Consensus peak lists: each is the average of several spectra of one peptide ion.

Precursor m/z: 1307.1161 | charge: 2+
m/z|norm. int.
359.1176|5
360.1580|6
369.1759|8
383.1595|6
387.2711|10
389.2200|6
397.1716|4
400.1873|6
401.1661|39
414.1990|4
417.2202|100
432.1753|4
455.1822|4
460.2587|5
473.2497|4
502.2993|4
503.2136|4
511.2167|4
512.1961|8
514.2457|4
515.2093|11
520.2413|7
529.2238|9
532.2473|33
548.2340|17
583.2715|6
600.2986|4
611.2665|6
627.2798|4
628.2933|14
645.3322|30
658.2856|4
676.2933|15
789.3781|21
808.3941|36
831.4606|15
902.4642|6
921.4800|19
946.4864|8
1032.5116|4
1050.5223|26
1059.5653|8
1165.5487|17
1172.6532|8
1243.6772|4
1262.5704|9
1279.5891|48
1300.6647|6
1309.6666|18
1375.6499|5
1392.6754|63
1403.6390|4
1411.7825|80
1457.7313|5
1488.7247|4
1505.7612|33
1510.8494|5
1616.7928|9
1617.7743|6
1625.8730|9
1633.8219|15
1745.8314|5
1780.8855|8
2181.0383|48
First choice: EM[Oxidation]RDDVAFQIINDELYLDGNAR, high
Chemical formula: C111H173N31O40S; Monoisotopic mass: 2612.2177 Da; Matched intensity: 61%
What each peak is: internal NDE at 359.1176 | internal FQI at 389.2200 | internal LDGN at 400.1873 | internal DDVA at 401.1661 | y4 at 417.2202 | internal AFQI at 460.2587 | internal FQII at 502.2993 | y5 at 532.2473 | y6 at 645.3322 | y7 at 808.3941 | y8 at 921.4800 | y9-H2O at 1032.5116 | y9 at 1050.5223 | y10 at 1165.5487 | y11-NH3 at 1262.5704 | y11 at 1279.5891 | y12-NH3 at 1375.6499 | y12 at 1392.6754 | y13-NH3 at 1488.7247 | y13 at 1505.7612 | y14-NH3 at 1616.7928 | y14-NH3 isotope at 1617.7743 | y14 at 1633.8219 | y15 at 1780.8855 | y19 at 2181.0383

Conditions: This one is from Escherichia coli. The peptide ions were fragmented by HCD.